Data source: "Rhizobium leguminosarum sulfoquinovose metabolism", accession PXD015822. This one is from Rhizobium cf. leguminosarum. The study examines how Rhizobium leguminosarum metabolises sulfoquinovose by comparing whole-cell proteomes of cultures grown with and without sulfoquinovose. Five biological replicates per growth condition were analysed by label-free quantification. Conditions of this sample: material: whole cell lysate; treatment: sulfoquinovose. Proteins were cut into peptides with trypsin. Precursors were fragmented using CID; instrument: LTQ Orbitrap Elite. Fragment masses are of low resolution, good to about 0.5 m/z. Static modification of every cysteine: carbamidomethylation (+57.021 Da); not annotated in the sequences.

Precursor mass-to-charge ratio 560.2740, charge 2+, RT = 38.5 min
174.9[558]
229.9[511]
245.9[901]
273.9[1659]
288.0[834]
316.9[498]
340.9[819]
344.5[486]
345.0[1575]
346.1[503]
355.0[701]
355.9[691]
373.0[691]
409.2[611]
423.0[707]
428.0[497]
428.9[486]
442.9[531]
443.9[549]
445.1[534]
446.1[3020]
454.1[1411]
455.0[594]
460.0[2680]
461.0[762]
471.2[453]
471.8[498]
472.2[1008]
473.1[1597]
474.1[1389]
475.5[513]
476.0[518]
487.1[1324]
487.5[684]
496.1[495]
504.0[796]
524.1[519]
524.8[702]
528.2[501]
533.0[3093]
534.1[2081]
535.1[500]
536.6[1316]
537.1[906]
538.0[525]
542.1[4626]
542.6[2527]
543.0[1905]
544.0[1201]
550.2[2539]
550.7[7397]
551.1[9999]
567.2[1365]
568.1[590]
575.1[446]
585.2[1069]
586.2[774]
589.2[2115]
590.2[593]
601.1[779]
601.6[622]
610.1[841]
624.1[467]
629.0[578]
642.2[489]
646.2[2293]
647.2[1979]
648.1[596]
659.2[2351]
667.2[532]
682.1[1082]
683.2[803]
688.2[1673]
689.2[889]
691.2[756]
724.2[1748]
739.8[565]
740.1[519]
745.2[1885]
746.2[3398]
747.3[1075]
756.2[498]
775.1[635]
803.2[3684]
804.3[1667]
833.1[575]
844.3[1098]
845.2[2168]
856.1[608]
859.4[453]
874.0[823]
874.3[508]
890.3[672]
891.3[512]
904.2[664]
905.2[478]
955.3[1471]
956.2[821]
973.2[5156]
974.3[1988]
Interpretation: DGGSGSWQVVK
P(correct): 0.99
PTMs: none; Precursor mass error: -2.0 ppm; Intensity explained: 33%; Backbone bonds with an ion: 8 of 10; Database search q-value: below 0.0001
Identified fragments: b3 at 229.9; y2 at 245.9; b4 at 316.9; y3 at 345.0; b6-H2O at 442.9; y8++ at 446.1; y4 at 473.1; prec-H2O++ at 551.1; b7-H2O at 629.0; y5-NH3 at 642.2; y5 at 659.2; y6 at 746.2; y6 iso1 at 747.3; b8 at 775.1; y7 at 803.2; y7 iso1 at 804.3; b9-H2O at 856.1; b9 at 874.3; y8 at 890.3; b10-H2O at 955.3; b10 at 973.2; b10 iso1 at 974.3